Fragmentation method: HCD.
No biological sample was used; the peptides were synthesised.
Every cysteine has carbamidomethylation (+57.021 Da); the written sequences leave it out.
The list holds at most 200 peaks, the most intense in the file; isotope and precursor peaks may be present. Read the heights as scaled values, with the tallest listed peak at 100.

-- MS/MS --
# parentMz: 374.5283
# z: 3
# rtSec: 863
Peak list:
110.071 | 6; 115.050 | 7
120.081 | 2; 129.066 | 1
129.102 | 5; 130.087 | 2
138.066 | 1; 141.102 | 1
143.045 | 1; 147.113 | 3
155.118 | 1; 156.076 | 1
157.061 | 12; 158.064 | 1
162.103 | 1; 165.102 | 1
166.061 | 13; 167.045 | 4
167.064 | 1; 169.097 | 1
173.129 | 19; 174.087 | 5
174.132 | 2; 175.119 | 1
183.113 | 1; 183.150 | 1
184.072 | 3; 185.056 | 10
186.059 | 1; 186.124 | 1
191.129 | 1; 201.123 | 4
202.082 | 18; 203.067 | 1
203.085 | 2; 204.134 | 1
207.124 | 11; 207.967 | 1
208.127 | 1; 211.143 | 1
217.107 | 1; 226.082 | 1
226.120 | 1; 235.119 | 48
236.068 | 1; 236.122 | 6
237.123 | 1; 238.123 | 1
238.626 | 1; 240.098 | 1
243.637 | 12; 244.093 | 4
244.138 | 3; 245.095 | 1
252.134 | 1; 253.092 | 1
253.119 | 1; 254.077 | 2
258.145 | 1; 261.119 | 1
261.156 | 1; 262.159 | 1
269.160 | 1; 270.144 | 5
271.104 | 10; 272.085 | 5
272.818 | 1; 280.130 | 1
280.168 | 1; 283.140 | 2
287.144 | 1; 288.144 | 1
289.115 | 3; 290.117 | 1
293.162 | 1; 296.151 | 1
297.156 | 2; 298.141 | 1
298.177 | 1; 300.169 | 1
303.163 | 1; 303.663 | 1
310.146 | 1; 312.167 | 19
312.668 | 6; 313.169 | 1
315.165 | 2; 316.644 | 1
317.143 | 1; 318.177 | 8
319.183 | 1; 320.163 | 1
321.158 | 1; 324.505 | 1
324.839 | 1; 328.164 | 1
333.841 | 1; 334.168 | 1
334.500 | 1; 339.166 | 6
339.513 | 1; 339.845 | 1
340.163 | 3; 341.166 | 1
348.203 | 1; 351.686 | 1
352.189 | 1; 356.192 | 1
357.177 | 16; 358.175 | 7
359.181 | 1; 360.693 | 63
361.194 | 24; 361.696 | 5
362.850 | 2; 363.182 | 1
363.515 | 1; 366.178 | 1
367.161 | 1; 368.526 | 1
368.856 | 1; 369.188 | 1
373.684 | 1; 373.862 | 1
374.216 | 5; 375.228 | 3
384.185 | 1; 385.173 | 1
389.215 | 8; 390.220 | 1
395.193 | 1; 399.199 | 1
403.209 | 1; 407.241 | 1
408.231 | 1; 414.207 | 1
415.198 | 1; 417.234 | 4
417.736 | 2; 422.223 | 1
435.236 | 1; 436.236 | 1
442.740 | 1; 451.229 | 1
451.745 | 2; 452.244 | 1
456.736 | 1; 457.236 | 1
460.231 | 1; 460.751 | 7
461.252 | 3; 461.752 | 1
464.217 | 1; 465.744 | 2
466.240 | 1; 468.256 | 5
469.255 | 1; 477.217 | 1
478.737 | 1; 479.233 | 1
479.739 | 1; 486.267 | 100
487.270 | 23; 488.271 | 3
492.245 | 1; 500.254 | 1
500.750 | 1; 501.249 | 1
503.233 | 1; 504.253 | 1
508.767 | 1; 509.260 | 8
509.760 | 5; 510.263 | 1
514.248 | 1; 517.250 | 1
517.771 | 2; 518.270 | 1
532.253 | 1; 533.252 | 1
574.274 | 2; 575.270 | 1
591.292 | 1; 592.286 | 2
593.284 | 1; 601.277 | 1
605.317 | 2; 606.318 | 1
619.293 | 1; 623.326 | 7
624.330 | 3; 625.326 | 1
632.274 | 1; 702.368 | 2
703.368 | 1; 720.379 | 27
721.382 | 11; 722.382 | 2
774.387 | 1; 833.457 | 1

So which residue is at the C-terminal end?
Lysine (K).

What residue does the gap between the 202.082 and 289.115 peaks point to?
The gap is 87.033, which matches serine (S), residue mass 87.032.

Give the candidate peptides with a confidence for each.
  SNSLPHPAGGGK (0.99)

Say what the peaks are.
147.113 y1, 204.134 y2, 261.156 y3, 318.177 y4, 389.215 y5, 486.267 y6, 243.637 y6(2+), 623.326 y7, 312.167 y7(2+), 720.379 y8, 360.693 y8(2+), 833.457 y9, 417.234 y9(2+), 460.751 y10(2+), 517.771 y11(2+), 202.082 b2, 289.115 b3, 129.102 y1-18, 130.087 y1-17, 186.124 y2-18, 451.745 y10-18(2+), 508.767 y11-18(2+), 509.260 y11-17(2+), 184.072 b2-18, 185.056 b2-17, 271.104 b3-18, 272.085 b3-17, 384.185 b4-18, 385.173 b4-17, 310.146 b6-17(2+), 479.233 b11-18(2+), 174.087 a2, 261.119 a3, 368.526 parent-18(3+), 368.856 parent-17(3+), 115.050 int GG, 129.066 int AG, 141.102 int PA-28, 169.097 int PA, 173.129 int SL-28, 183.113 int SL-18, 183.150 int LP-28, 201.123 int SL, 207.124 int PH-28, 211.143 int LP, 226.120 int PAG, 235.119 int PH, 280.168 int SLP-18, 283.140 int PAGG, 297.156 int NSL-18, 298.177 int SLP, 315.165 int NSL, 340.163 int PAGGG, 348.203 int LPH, 403.209 int PHPA, 435.236 int SLPH, 460.231 int PHPAG, 517.250 int PHPAGG, 110.071 immonium H, 174.132 int SL-28+i, 186.059 b2-17+i, 203.085 b2+i, 208.127 int PH-28+i, 236.122 int PH+i, 237.123 int PH+2i, 244.138 y6(2+)+i, 262.159 y3+i, 290.117 b3+i, 312.668 y7(2+)+i, 313.169 y7(2+)+2i, 319.183 y4+i, 341.166 int PAGGG+i, 361.194 y8(2+)+i, 361.696 y8(2+)+2i, 369.188 parent-17(3+)+i, 390.220 y5+i, 417.736 y9(2+)+i, 436.236 int SLPH+i, 452.244 y10-18(2+)+i, 461.252 y10(2+)+i, 461.752 y10(2+)+2i, 479.739 b11-18(2+)+i, 487.270 y6+i, 488.271 y6+2i, 509.760 y11-17(2+)+i, 510.263 y11-17(2+)+2i, 518.270 y11(2+)+i, 624.330 y7+i, 721.382 y8+i, 722.382 y8+2i

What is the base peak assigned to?
Peak at m/z 486.267, assigned y6: the last 6 residues (PAGGGK), charge 1+.

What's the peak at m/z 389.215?
m/z 389.215, ion y5, the last 5 residues (AGGGK), charge 1+.